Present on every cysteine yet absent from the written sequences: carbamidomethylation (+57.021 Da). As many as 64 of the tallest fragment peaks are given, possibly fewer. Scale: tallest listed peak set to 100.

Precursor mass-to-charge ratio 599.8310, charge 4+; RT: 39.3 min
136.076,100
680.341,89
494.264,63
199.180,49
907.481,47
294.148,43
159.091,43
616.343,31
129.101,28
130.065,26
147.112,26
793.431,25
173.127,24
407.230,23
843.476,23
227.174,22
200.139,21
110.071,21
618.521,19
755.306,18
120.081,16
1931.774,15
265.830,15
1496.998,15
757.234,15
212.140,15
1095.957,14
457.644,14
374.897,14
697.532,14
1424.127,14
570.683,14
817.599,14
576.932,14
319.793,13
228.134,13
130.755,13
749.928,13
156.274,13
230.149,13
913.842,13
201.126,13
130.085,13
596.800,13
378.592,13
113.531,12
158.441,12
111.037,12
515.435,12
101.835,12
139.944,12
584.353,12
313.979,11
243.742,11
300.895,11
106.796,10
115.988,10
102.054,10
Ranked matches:
1. RTRIPYKPNYSLNLWSIM[Oxidation]K - highly likely, 90%
Molecular formula: C110H174N30O28S
Calculated mass: 2395.2835 Da
Precursor mass error: +4.8 ppm
Intensity explained: 46%
Backbone bonds with an ion: 7 of 18
Peak identities: 147.112 is y1 +K, 294.148 is y2 +M[Oxidation], 407.230 is y3 +I, 494.264 is y4 +S, 680.341 is y5 +W, 793.431 is y6 +L, 907.481 is y7 +N, 129.101 is y1-H2O, 130.085 is y1-NH3, 230.149 is y2-CH4SO, 616.343 is y5-CH4SO, 843.476 is y7-CH4SO, 136.076 is immonium Y, 159.091 is immonium W

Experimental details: Organism of origin: Homo sapiens. Proteolysis: trypsin. Fragmentation was done with HCD.